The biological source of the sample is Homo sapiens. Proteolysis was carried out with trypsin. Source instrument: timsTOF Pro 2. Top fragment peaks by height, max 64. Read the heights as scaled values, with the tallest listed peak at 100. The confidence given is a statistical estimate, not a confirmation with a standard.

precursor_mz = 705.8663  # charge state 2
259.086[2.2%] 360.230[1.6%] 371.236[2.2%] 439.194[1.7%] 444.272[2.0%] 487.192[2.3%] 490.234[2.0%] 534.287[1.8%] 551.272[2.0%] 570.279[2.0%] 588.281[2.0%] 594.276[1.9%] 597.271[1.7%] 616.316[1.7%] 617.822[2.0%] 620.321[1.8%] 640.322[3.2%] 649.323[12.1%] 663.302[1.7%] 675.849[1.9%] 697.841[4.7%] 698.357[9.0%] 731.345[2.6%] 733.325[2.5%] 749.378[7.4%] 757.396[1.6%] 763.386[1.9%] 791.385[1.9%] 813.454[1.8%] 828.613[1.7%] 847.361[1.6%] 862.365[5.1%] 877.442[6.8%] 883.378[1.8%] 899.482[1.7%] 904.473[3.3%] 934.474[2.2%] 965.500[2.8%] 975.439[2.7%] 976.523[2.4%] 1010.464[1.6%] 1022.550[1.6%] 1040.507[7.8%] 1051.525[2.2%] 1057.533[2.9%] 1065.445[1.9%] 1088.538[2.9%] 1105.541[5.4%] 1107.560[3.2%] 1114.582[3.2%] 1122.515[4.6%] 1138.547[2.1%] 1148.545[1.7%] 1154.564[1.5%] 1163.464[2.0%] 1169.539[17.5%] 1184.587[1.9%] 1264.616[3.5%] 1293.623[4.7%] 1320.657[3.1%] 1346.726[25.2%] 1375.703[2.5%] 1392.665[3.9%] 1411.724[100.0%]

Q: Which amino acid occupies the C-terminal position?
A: Residue: lysine (K).

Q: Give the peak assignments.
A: y_3 +NVK (360.23), y_6 +ELM(ox) (749.38), y_7 +Q (877.44), y_8 +Y (1040.51), y_9 +E (1169.54), y_10++ +K (649.32), b_3 +LKE (371.24), b_4 +Y (534.29), b_6 +QE (791.39), b_7 +L (904.47), b_8 +M(ox) (1051.53), b_10 +NV (1264.62), y_4-NH3 (490.23), y_9-CH4SO (1105.54), y_10-H2O++ (640.32), b_9-NH3 (1148.55)

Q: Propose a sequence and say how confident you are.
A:
* LKEYQELM(ox)NVK, 99%

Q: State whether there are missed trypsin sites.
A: Cleavage was missed after K2, for a total of 1.

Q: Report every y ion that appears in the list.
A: y3, y6, y7, y8, y9 and y10.

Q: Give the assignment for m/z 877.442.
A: For m/z 877.442, the assignment is y_7: the last 7 residues (QELMNVK), charge 1+.

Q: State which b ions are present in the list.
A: b3, b4, b6, b7, b8 and b10.